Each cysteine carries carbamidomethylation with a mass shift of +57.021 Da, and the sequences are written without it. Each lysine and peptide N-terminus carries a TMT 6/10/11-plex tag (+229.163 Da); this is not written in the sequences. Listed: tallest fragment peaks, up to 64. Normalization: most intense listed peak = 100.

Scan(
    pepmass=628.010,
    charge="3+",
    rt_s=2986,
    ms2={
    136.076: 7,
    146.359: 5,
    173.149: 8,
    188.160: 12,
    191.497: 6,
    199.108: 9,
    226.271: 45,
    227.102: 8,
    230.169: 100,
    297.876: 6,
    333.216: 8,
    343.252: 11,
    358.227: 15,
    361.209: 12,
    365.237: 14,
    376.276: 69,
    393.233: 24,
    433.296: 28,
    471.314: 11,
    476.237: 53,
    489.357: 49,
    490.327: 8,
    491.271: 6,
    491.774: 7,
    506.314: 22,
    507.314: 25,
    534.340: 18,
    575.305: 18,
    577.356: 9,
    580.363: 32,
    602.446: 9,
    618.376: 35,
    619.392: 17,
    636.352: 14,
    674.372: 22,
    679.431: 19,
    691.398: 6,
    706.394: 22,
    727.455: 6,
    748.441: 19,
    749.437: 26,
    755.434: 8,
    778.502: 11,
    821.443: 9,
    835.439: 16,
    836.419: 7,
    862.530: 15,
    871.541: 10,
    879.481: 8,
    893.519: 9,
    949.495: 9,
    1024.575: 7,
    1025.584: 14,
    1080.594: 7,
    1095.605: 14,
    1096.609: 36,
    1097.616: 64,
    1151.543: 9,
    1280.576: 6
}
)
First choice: IFSEENSDEIIK
Match confidence: high, 99%
Modifications: only the fixed ones
Formula: C78[13C]8H138N16[15N]2O28
Calculated monoisotopic mass: 1881.0137 Da
Explained intensity: 29%
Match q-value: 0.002
Species: Homo sapiens
Fragment assignments:
376.28  y1 +K
489.36  y2 +I
602.45  y3 +I
343.25  b1 +I
490.33  b2 +F
577.36  b3 +S
706.39  b4 +E
835.44  b5 +E
949.50  b6 +N
1151.54  b8 +SD
1280.58  b9 +E
230.17  cleaved tag

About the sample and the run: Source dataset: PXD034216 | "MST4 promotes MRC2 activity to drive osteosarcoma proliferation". Source species: Homo sapiens. Conditions of this sample: strain: SaOS-2; material: osteosarcoma cells; tmt mix: MST4 overexpression and empty vector control, three replicates each. Peptides were generated by digestion with trypsin. Acquired on Orbitrap Fusion with HCD.